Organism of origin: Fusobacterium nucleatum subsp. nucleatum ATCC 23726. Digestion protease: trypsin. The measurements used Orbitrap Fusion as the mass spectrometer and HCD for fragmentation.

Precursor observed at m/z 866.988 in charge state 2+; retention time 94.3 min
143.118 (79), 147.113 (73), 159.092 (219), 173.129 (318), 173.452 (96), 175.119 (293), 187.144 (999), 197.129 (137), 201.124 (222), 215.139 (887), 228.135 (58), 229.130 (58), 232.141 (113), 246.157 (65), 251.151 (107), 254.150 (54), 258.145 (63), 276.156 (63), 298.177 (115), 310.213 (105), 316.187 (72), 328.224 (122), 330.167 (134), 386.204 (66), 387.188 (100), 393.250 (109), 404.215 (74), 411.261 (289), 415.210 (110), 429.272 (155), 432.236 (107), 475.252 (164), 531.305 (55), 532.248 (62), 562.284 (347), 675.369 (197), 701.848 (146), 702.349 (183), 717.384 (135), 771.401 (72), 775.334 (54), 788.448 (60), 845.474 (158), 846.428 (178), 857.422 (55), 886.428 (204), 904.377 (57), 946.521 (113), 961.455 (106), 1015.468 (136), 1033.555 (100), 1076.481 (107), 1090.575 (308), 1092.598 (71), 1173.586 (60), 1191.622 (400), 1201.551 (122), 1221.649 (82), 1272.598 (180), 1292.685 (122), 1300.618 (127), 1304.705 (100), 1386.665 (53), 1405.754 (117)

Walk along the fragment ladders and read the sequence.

Precursor neutral mass is 1731.961 Da (m/z 866.988, charge state 2+).

y ions: C-terminus first, starting mass water plus a proton (19.018):
y1 147.113: +128.095 = K
y2 276.156: +129.043 = E
y3 404.215: +128.059 = Q
y4 475.252: +71.037 = A
y5 562.284: +87.032 = S
y6 675.369: +113.085 = L/I
y7 788.448: +113.079 = L/I
y8 845.474: +57.026 = G
y9 946.521: +101.047 = T
y10 1033.555: +87.034 = S
y11 1090.575: +57.020 = G
y12 1191.622: +101.047 = T
y13 1304.705: +113.083 = L/I
y14 1405.754: +101.049 = T
Remainder from the last y ion to MH+: 327.21 = a gap of unknown composition

From a start of one proton (1.007), the b ions read from the N-terminal end:
b2 215.139: +214.132 = possibly L/I + T
b3 328.224: +113.085 = L/I
b4 429.272: +101.048 = T

Combined: {214.132}LTLTGSTGLLSAQEK. These steps give only the mass of each gap. Any L could be I.

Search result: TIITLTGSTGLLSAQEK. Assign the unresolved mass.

TI accounts for the 214.132 gap (calc. 214.132).
Calculated mass 1731.962 Da; observed 1731.961 Da.

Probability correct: 0.99
Peak labels: 147.113 is y1, 276.156 is y2, 404.215 is y3, 475.252 is y4, 562.284 is y5, 675.369 is y6, 788.448 is y7, 845.474 is y8, 946.521 is y9, 1033.555 is y10, 1090.575 is y11, 1191.622 is y12, 1304.705 is y13, 1405.754 is y14, 215.139 is b2, 328.224 is b3, 429.272 is b4, 258.145 is y2-H2O, 386.204 is y3-H2O, 387.188 is y3-NH3, 197.129 is b2-H2O, 310.213 is b3-H2O, 411.261 is b4-H2O, 187.144 is a2, 298.177 is internal-TLT-H2O, 316.187 is internal-TLT
Further peaks fit a co-eluting peptide: SIELGRDDEWVWAR, charge 2, m/z 866.43; its peaks: 175.119 is y1, 201.124 is b2, 246.157 is y2, 330.167 is b3, 432.236 is y3, 531.305 is y4, 717.384 is y5, 771.401 is b7, 846.428 is y6, 886.428 is b8, 961.455 is y7, 1015.468 is b9, 1076.481 is y8, 1201.551 is b10, 1300.618 is b11